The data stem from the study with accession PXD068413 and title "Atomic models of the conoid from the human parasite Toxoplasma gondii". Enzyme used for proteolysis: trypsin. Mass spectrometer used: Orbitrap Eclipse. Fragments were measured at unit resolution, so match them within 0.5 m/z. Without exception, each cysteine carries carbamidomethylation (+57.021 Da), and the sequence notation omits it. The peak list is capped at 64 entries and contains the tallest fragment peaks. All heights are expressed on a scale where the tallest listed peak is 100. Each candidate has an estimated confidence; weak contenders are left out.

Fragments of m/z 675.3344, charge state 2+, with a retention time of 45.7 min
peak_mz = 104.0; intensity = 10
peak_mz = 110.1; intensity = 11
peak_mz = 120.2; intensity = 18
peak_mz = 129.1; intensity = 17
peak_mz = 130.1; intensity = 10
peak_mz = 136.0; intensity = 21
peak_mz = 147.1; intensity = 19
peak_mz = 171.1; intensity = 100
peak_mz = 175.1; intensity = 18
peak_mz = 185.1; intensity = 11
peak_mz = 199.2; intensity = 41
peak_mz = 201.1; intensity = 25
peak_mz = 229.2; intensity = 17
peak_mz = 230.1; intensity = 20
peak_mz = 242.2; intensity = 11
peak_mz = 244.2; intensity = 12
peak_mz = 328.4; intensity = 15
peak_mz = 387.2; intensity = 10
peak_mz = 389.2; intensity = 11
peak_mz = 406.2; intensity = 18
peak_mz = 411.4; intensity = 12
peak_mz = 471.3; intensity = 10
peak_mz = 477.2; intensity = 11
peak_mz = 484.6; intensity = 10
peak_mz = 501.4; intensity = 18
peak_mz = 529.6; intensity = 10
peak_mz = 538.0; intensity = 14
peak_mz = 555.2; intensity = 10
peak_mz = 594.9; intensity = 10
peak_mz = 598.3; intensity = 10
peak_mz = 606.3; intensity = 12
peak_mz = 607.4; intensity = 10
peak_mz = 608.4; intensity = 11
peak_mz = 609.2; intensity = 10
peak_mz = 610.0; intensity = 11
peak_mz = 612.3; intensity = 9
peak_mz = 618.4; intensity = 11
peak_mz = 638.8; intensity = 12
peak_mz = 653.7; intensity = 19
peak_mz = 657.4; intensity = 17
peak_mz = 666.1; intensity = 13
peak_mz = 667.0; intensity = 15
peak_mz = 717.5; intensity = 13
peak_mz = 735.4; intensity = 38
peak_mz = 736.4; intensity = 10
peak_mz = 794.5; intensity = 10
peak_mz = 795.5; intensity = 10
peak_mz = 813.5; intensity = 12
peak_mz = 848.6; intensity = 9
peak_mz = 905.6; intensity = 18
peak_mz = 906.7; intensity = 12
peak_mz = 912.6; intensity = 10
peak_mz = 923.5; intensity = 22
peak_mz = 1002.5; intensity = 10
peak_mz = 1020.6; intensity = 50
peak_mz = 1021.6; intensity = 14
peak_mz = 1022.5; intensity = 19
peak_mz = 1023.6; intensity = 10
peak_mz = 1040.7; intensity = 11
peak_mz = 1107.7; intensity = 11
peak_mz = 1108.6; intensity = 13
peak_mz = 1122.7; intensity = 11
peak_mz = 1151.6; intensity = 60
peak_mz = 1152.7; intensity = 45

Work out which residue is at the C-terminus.
Lysine (K).

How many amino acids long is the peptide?
13 residues long.

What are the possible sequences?
VVMDGIEEATTGK, probability 99%

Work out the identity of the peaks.
104.0 imm M, 129.1 y1-18, 147.1 y1, 171.1 a2, 199.2 b2, 389.2 y4-17, 406.2 y4, 477.2 y5, 606.3 y6, 735.4 y7, 736.4 y7+i, 848.6 y8, 905.6 y9, 906.7 y9+i, 1002.5 y10-18, 1020.6 y10, 1021.6 y10+i, 1151.6 y11, 1152.7 y11+i

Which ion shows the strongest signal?
m/z 171.1 is a2: the first 2 residues (VV), charge 1+, minus CO.

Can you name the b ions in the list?
b2.

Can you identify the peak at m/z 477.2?
The peak at m/z 477.2 is y5: the last 5 residues (ATTGK), charge 1+.

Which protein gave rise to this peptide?
Alpha-1,3/1,6-mannosyltransferase ALG2 (TGME49_227790, S8F176), residues 201 to 213.